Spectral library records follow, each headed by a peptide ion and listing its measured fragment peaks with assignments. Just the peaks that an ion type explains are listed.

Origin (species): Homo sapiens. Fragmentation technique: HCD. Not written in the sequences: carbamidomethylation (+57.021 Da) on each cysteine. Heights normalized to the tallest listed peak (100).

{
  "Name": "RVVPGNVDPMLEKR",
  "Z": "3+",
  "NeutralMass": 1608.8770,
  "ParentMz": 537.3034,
  "mz": [175.120, 201.107, 215.104, 229.102, 269.127, 303.216, 327.253, 355.247, 387.223, 432.260, 483.224, 509.324, 545.346, 623.366, 676.386, 694.443, 722.436, 773.437, 837.463, 888.467, 889.478],
  "y": [15, 12, 11, 9, 10, 27, 9, 80, 34, 5, 40, 15, 26, 84, 20, 9, 15, 100, 89, 23, 23],
  "ion": ["y1", "int. PM-28", "int. VD", "int. PM", "int. PGN", "y2", "a3", "b3", "y6^2+", "y3", "int. PGNVD", "b5", "y4", "b6", "y5", "a7", "b7", "y6", "b8", "y7", "y7 iso1"]
}
Conf.: near certain

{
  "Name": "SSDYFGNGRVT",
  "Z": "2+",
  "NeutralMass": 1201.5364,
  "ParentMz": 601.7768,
  "mz": [102.056, 120.081, 136.076, 147.077, 157.061, 175.072, 251.103, 272.088, 279.098, 290.099, 385.195, 432.258, 546.300, 733.363, 750.391, 913.453, 1028.481],
  "y": [9, 15, 41, 15, 12, 11, 23, 41, 8, 48, 7, 13, 12, 5, 100, 32, 23],
  "ion": ["y1-18", "imm(F)", "imm(Y)", "a2", "b2-18", "b2", "int. DY-28", "b3-18", "int. DY", "b3", "int. GNGR", "y4", "y5", "y7-17", "y7", "y8", "y9"]
}
Conf.: near certain